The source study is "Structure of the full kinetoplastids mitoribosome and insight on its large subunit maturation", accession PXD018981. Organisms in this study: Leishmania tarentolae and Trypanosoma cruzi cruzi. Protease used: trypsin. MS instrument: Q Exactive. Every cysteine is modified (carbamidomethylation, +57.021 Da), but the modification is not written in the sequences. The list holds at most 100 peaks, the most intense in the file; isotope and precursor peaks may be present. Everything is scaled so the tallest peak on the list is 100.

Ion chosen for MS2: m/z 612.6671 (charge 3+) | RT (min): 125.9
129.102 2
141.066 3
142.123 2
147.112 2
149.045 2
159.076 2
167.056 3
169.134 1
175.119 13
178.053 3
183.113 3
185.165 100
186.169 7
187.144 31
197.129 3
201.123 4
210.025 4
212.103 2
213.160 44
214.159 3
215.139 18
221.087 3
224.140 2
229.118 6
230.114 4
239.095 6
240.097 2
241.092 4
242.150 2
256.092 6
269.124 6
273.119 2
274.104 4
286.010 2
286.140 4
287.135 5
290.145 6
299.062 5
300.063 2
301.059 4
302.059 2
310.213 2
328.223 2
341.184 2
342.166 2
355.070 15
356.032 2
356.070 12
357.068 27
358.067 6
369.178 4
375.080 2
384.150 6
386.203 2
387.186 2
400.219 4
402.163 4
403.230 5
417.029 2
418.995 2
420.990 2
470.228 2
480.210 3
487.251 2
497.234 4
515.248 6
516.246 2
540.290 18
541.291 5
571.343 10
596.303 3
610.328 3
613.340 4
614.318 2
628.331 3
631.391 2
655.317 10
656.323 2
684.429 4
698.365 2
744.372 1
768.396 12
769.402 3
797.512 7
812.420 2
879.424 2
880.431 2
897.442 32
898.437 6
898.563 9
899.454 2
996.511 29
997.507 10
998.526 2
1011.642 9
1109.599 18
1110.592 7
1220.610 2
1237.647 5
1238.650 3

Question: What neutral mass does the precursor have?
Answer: With 1.00728 as the proton mass, (m/z − 1.00728) × 3 = 1834.979 Da.

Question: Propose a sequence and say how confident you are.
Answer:
* LVLDGTQLVELDHIDR, 99%

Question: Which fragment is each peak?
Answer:
a(2) 185.165
b(2) 213.160
y(7) 897.442
y(8) 996.511
y(9) 1109.599
y(4) 540.290
y(1) 175.119
y(6) 768.396
y(8) iso1 997.507
y(5) 655.317
a(2) iso1 186.169
y(2) 290.145
int LD 229.118
int DGT-H2O 256.092
int GTQ-H2O 269.124
int GTQ 287.135
y(3) 403.230
y(10) 1237.647
y(4) iso1 541.291
int LDG 286.140
int GTQL 400.219
int DGTQ 402.163
int TQ 230.114
int LD-CO 201.123
int DGT 274.104
y(6) iso1 769.402
y(10)-H2O++ 610.328
int GT-H2O 141.066
y(10) iso1 1238.650
y(7)-H2O 879.424
y(12)++ 698.365
int QL 242.150
y(2)-NH3 273.119
y(3)-NH3 386.203
int GT 159.076
y(5) iso1 656.323
y(14)++ 812.420
y(7)-H2O iso1 880.431
int LDGT 387.186
int TQ-H2O 212.103
Likely interfering peptide: TIITLLPVVEK (2+, m/z 613.39): y(1) 147.112, b(2) 215.139, b(3) 328.223, y(5) 571.343, y(6) 684.429, y(7) 797.512, y(8) 898.563, y(9) 1011.642